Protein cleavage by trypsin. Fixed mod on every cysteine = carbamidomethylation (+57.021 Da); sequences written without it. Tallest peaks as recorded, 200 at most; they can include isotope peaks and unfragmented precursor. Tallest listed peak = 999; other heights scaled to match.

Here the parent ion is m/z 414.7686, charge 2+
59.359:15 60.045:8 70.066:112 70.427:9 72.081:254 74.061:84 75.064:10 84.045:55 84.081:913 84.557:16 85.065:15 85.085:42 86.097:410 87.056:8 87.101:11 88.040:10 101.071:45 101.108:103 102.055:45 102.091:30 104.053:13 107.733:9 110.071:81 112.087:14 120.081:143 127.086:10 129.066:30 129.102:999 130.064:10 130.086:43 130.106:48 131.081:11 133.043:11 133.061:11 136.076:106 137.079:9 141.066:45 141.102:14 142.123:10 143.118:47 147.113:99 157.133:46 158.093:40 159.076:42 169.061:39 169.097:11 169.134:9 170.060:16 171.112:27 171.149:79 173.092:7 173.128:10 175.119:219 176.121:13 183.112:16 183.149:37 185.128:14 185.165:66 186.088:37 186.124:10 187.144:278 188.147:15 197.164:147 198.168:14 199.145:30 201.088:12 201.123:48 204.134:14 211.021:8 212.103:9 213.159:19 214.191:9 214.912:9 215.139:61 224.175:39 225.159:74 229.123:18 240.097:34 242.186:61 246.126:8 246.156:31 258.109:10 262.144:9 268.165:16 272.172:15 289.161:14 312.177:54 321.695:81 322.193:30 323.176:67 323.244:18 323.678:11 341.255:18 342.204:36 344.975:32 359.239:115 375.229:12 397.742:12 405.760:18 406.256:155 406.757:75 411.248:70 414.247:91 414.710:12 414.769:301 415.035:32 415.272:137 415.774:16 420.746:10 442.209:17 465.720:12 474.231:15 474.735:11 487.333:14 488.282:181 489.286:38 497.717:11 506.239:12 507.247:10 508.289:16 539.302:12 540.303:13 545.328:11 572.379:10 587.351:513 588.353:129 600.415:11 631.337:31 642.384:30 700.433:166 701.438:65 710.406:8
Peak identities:
- immonium K-NH3, 84.081
- y5, 587.351
- immonium L/I, 86.097
- parent^2, 414.769
- immonium V, 72.081
- y1, 175.119
- y4, 488.282
- y6, 700.433
- parent-NH3^2, 406.256
- parent^2 13C, 415.272
- y5 13C, 588.353
- y3, 359.239
- a1, 101.108
- parent-NH3^2 13C, 406.757
- b2-NH3, 225.159
- y6 13C, 701.438
- b2, 242.186
- immonium E-H2O, 84.045
- immonium E, 102.055
- immonium K-NH3 13C, 85.085
- y1-NH3, 158.093
- b2-H2O, 224.175
- y4 13C, 489.286
- y6-NH3^2, 342.204
- y2, 246.156
- b3-H2O, 323.244
- parent-H2O^2, 405.760
- b3, 341.255
- parent^2 13C2, 415.774
- immonium R-NH3, 112.087
- y1 13C, 176.121
- immonium L/I 13C, 87.101
- a2, 214.191
Best match: KLVEIAR
Confidence: 0.99
Modified residues: none
Intensity explained: 51%
Bond coverage: 6 of 6
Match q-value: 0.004
Measured neutral mass: 827.523 Da
Order not shown by the fragments: none